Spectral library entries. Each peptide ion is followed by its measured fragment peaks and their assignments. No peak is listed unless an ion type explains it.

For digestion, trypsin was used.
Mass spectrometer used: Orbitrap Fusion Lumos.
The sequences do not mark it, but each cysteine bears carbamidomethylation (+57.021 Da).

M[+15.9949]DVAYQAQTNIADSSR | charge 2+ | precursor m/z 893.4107
175.119 48 (y1);
199.070 17 (b2-CH4SO);
263.069 67 (b2);
298.141 21 (b3-CH4SO);
334.143 21 (a3);
349.183 64 (y3);
362.138 100 (b3);
433.179 22 (b4);
535.250 33 (y5);
863.422 30 (y8);
991.486 18 (y9);
1062.520 67 (y10);
1172.559 16 (y11-H2O);
1173.537 24 (y11-NH3);
1190.567 48 (y11);
1353.633 57 (y12);
1424.678 60 (y13)
Posterior probability: 99%

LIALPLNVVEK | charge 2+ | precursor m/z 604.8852
129.102 33 (y1-H2O);
130.086 20 (y1-NH3);
147.113 41 (y1);
199.181 73 (a2);
227.176 56 (b2);
298.213 52 (b3);
325.188 15 (int. PLN);
375.223 6 (y3);
399.741 14 (y7 2+);
424.256 22 (int. PLNV);
523.327 10 (int. PLNVV);
570.332 32 (y5-H2O);
588.336 10 (y5);
652.368 7 (int. PLNVVE);
701.420 5 (y6);
798.474 100 (y7);
911.557 13 (y8);
982.595 57 (y9)
Posterior probability: 99%

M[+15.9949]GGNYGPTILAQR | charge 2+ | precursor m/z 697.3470
136.076 58 (imm(Y));
141.065 7 (b2-CH4SO);
157.134 8 (int. LA-CO);
175.119 56 (y1);
185.130 8 (int. LA);
205.064 25 (b2);
215.139 9 (int. TI);
262.086 9 (b3);
303.178 8 (y2);
312.130 10 (b4-CH4SO);
374.217 21 (y3);
376.129 12 (b4);
487.300 32 (y4);
798.485 62 (y7);
855.505 100 (y8);
1018.564 35 (y9);
1132.603 16 (y10)
Posterior probability: 99%